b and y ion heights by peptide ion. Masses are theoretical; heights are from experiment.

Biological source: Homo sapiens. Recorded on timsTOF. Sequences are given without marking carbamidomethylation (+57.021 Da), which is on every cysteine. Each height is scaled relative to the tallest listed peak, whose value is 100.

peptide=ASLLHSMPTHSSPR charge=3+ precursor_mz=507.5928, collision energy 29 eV
292.151	63	y(5)^2
359.204	28	y(3)
446.236	31	y(4)
456.721	61	y(8)^2
500.237	100	y(9)^2
522.303	27	b(5)
538.271	72	b(10)^2
568.767	32	y(10)^2
583.295	37	y(5)
609.336	61	b(6)
681.851	66	y(12)^2
684.342	32	y(6)
740.376	13	b(7)
781.395	28	y(7)
912.436	24	y(8)
999.468	38	y(9)

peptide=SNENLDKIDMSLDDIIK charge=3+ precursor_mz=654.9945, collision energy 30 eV
402.229	45	y(7)^2
488.308	60	y(4)
603.335	61	y(5)
703.366	48	y(12)^2
716.419	31	y(6)
759.908	71	y(13)^2
816.929	88	y(14)^2
881.451	100	y(15)^2
914.458	58	b(8)
934.491	49	y(8)
938.472	33	y(16)^2

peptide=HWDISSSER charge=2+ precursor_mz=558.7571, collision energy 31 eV
304.162	23	y(2)
324.146	27	b(2)
478.226	35	y(4)
552.257	9	b(4)
565.258	19	y(5)
678.342	23	y(6)
793.369	100	y(7)
813.353	8	b(7)
979.448	24	y(8)

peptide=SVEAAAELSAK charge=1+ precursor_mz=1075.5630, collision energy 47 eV
387.187	52	b(4)
458.225	22	b(5)
529.262	63	b(6)
618.346	55	y(6)
658.304	100	b(7)

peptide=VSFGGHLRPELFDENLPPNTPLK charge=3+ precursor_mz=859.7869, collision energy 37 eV
585.278	53	b(6)
597.325	55	b(11)^2
766.446	100	y(7)
849.915	34	b(15)^2
879.530	44	y(8)
906.457	43	b(16)^2
993.573	31	y(9)
1060.532	53	b(19)^2
1239.642	44	y(22)^2
1698.823	7	b(15)

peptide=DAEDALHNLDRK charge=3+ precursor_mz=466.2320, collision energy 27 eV
303.214	24	y(2)
316.114	23	b(3)
391.717	22	y(6)^2
418.241	27	y(3)
448.259	36	y(7)^2
483.778	100	y(8)^2
502.178	23	b(5)
531.325	31	y(4)
541.291	36	y(9)^2
605.812	39	y(10)^2
641.331	48	y(11)^2
645.368	25	y(5)
782.427	52	y(6)
895.511	19	y(7)
966.548	21	y(8)

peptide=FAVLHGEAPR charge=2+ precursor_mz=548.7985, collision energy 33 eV
219.113	9	b(2)
272.172	6	y(2)
318.181	20	b(3)
343.209	12	y(3)
431.265	6	b(4)
472.251	5	y(4)
529.273	93	y(5)
568.324	6	b(5)
625.346	10	b(6)
666.332	100	y(6)
754.388	5	b(7)
779.416	62	y(7)
825.425	11	b(8)
878.484	25	y(8)
922.478	9	b(9)
949.521	9	y(9)

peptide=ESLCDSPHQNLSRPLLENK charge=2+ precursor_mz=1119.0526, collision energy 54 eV
261.156	77	y(2)
692.256	75	b(6)
713.419	99	y(6)
926.367	100	b(8)
956.552	11	y(8)
1054.426	38	b(9)
1069.636	12	y(9)
1168.469	26	b(10)
1183.679	59	y(10)
1311.738	51	y(11)